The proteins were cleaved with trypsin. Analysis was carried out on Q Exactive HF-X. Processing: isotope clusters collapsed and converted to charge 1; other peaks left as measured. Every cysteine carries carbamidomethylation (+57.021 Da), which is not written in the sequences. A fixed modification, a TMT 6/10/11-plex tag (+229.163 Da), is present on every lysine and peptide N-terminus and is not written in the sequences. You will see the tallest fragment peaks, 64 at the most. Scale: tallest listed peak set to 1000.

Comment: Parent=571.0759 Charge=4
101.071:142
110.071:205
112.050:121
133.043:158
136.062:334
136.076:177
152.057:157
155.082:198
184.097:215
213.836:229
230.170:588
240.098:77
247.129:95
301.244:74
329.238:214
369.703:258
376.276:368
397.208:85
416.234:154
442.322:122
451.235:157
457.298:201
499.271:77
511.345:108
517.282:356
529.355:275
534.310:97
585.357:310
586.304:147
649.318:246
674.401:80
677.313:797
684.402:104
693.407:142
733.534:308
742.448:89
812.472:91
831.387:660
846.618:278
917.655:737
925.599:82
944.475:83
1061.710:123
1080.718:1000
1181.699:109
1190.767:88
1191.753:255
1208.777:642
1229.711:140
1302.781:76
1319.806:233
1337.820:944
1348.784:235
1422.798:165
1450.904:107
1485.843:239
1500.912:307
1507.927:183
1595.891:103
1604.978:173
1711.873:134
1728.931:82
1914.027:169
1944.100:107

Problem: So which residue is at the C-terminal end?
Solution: Lysine (K)

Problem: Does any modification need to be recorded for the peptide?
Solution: No, there is none to report.

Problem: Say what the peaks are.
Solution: y(1) +K at 376.276 | y(2) +K at 733.534 | y(3) +I at 846.618 | y(4) +A at 917.655 | y(5) +Y at 1080.718 | y(6) +Q at 1208.777 | y(7) +E at 1337.820 | y(8) +L at 1450.904 | y(9) +G at 1507.927 | y(10) +P at 1604.978 | b(2) +GE at 416.234 | b(3) +T at 517.282 | b(4) +C at 677.313 | b(6) +PG at 831.387 | b(7) +L at 944.475 | y(6)-NH3 at 1191.753 | y(7)-H2O at 1319.806 | b(3)-H2O at 499.271 | a(4) at 649.318 | internal PG at 155.082 | internal PGLE at 397.208 | immonium Q at 101.071 | immonium C(cam) at 133.043 | immonium Y at 136.076 | tag ion at 230.170

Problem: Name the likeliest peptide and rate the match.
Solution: GETCPGLEQYAIKK
Probability: 0.99